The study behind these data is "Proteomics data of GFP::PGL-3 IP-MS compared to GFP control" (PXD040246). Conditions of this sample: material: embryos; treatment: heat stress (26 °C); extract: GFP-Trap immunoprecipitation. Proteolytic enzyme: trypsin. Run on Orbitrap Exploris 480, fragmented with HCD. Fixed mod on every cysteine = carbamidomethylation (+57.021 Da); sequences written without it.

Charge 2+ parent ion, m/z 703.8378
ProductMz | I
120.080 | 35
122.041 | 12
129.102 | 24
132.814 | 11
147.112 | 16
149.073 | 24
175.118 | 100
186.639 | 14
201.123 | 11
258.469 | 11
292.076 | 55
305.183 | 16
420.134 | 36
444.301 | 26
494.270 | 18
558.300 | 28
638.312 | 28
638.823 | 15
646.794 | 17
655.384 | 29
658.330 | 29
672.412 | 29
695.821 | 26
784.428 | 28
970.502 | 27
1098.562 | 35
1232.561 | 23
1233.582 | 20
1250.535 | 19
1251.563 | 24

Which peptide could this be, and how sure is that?
MCQWEVEIRR
Match confidence: secure
Other possibilities: -

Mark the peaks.
175.118 = y(1); 292.076 = b(2); 420.134 = b(3); 444.301 = y(3); 494.270 = y(7)^2+; 558.300 = y(8)^2+; 638.312 = y(9)^2+; 655.384 = y(5)-NH3; 672.412 = y(5); 784.428 = y(6)-NH3; 970.502 = y(7)-NH3; 1098.562 = y(8)-NH3; 1232.561 = b(9)

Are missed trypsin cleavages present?
1, after R9.

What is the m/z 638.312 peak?
The identity of the m/z 638.312 peak is y(9)^2+: the last 9 residues (CQWEVEIRR), charge 2+.